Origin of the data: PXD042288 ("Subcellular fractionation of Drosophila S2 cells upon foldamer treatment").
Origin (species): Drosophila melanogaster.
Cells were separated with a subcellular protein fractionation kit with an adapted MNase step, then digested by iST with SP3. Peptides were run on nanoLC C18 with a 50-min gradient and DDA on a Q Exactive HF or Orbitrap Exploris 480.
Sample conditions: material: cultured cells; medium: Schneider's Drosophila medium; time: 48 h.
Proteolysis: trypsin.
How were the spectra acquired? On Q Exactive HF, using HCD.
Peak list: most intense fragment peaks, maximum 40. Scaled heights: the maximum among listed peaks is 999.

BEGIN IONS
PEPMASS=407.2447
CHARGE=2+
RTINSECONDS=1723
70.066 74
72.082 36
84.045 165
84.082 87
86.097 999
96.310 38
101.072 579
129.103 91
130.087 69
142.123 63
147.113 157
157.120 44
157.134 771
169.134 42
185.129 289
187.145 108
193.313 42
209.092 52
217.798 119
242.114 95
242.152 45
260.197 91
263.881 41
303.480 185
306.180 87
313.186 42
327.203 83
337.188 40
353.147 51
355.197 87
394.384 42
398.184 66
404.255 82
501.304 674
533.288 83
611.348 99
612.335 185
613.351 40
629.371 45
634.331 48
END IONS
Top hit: ALQPGSIK
Reliability: 99%
Molecular formula: C36H64N10O11; Calculated mass: 812.4756 Da; Intensity explained: 80%; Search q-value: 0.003; Measured neutral mass: 812.475 Da; Peptide ends: one end was not made by the enzyme
Assignments:
y1 +K: 147.11
y2 +I: 260.20
y4 +GS: 404.26
y5 +P: 501.30
y6 +Q: 629.37
b2 +AL: 185.13
b3 +Q: 313.19
y1-H2O: 129.10
y1-NH3: 130.09
y5-H2O^2+: 242.15
y6-H2O: 611.35
y6-NH3: 612.34
y6-H2O^2+: 306.18
a2: 157.13
int(PGS): 242.11
int(PGSI): 355.20
immonium P: 70.07
immonium Q-NH3: 84.05
immonium K-NH3: 84.08
immonium L/I: 86.10
immonium Q: 101.07